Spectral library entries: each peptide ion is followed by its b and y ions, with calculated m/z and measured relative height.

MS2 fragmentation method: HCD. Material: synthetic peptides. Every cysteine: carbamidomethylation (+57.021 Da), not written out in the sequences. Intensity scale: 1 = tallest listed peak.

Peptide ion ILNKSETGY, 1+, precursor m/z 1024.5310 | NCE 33
{227.175, 0.820} b(2)
{340.150, 0.100} y(3)
{341.218, 0.770} b(3)
{469.313, 0.610} b(4)
{556.345, 1.000} b(5)
{684.320, 0.900} y(6)
{685.388, 0.710} b(6)
{786.436, 0.570} b(7)
{798.363, 0.840} y(7)
{843.457, 0.190} b(8)
{911.447, 0.200} y(8)

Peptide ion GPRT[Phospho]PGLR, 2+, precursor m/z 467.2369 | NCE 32
{155.081, 0.040} b(2)
{175.119, 0.230} y(1)
{288.203, 0.040} y(2)
{311.183, 0.050} b(3)
{345.224, 0.010} y(3)
{390.200, 0.030} y(6)++
{438.726, 0.030} y(7)++
{442.277, 1.000} y(4)
{492.197, 0.130} b(4)
{646.271, 0.040} b(6)
{759.355, 0.040} b(7)

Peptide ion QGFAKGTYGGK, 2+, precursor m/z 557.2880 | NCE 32
{147.113, 0.210} y(1)
{186.087, 0.210} b(2)
{204.134, 0.260} y(2)
{261.156, 0.420} y(3)
{333.156, 0.170} b(3)
{424.219, 0.290} y(4)
{464.748, 0.270} y(9)++
{493.259, 0.270} y(10)++
{525.267, 0.130} y(5)
{582.288, 1.000} y(6)
{710.383, 0.540} y(7)
{781.420, 0.520} y(8)
{928.489, 0.220} y(9)
{985.510, 0.200} y(10)

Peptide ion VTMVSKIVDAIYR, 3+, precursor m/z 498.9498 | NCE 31
{175.119, 0.170} y(1)
{201.123, 0.490} b(2)
{332.164, 0.090} b(3)
{338.182, 0.140} y(2)
{431.232, 0.020} b(4)
{451.266, 0.110} y(3)
{489.293, 0.220} y(8)++
{522.303, 0.380} y(4)
{532.809, 0.480} y(9)++
{582.343, 0.480} y(10)++
{637.330, 0.540} y(5)
{646.359, 0.020} b(6)
{647.863, 1.000} y(11)++
{698.387, 0.660} y(12)++
{736.399, 0.760} y(6)
{759.443, 0.110} b(7)
{849.483, 0.760} y(7)
{977.578, 0.110} y(8)
{1064.610, 0.370} y(9)
{1163.678, 0.070} y(10)

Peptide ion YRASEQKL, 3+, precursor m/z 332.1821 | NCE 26
{132.102, 0.242} y(1)
{160.589, 0.066} b(2)++
{196.108, 0.088} b(3)++
{239.624, 0.077} b(4)++
{259.153, 0.022} y(4)++
{260.197, 0.593} y(2)
{304.145, 0.209} b(5)++
{320.172, 1.000} b(2)
{388.255, 0.231} y(3)
{391.209, 0.626} b(3)
{416.238, 0.341} y(7)++
{432.222, 0.088} b(7)++
{478.241, 0.945} b(4)
{517.298, 0.132} y(4)
{604.330, 0.099} y(5)
{607.283, 0.319} b(5)
{735.342, 0.143} b(6)

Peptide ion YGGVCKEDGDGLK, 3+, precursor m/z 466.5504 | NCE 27
{147.113, 0.040} y(1)
{221.092, 0.070} b(2)
{278.114, 0.020} b(3)
{317.218, 0.060} y(3)
{431.219, 0.010} y(8)++
{489.267, 0.040} y(5)
{511.235, 0.160} y(9)++
{560.769, 0.050} y(10)++
{589.280, 0.290} y(11)++
{604.294, 0.050} y(6)
{617.790, 1.000} y(12)++
{733.336, 0.050} y(7)
{861.431, 0.030} y(8)
{1021.462, 0.030} y(9)

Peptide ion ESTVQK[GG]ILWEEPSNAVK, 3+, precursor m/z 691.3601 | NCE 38
{147.113, 0.150} y(1)
{217.082, 0.050} b(2)
{246.181, 0.080} y(2)
{308.177, 0.070} y(6)++
{317.218, 0.100} y(3)
{318.130, 0.070} b(3)
{417.198, 0.040} b(4)
{431.261, 0.110} y(4)
{518.293, 0.130} y(5)
{545.257, 0.040} b(5)
{615.346, 1.000} y(6)
{744.389, 0.230} y(7)
{787.394, 0.060} b(6)
{873.431, 0.320} y(8)
{900.479, 0.030} b(7)
{1059.510, 0.240} y(9)
{1172.595, 0.120} y(10)
{1285.679, 0.020} y(11)